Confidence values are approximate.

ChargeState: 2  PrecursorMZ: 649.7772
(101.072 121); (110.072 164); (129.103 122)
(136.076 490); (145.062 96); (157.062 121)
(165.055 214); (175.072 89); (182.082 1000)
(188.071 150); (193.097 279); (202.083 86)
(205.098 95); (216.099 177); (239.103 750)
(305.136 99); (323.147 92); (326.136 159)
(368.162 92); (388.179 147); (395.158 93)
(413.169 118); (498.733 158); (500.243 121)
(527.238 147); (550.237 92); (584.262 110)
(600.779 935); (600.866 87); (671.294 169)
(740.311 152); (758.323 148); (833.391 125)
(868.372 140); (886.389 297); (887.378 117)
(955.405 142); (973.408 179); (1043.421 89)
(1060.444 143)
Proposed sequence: unassigned
Measured neutral mass: 1297.540 Da

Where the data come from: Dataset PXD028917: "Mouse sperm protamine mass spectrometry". Origin (species): Mus musculus. Sample conditions: material: sperm; extract: acid-extracted protein, gel band of protamine 1 and 2. Run on Q Exactive.